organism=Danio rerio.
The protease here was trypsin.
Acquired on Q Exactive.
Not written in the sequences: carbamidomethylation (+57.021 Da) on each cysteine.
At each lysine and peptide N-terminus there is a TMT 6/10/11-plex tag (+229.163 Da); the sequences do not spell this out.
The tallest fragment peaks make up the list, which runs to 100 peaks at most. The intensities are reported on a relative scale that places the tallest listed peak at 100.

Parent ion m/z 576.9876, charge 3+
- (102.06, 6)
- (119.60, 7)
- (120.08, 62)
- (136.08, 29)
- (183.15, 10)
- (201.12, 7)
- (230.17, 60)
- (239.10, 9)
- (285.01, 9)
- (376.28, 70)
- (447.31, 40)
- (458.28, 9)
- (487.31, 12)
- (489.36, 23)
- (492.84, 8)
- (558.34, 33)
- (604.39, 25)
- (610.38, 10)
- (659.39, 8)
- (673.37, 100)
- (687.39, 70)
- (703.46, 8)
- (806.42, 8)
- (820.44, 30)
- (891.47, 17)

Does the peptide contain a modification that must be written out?
Modifications to report: none.

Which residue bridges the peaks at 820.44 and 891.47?
The spacing of 71.03 matches alanine (A), whose residue mass is 71.04.

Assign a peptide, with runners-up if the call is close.
- TLNDFAVEYAK | 0.99

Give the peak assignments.
y1 376.28
y2 447.31
y3 610.38
b3 558.34
b4 673.37
b5 820.44
b6 891.47
E immonium 102.06
F immonium 120.08
Y immonium 136.08
intact tag 230.17

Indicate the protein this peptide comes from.
Poly [ADP-ribose] polymerase 1 (parp1, Q5RHR0), residues 109 to 119.

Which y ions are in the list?
y1, y2 and y3.

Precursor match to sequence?
Error -5.2 ppm vs. calculated m/z 576.9906.

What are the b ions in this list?
b3, b4, b5 and b6.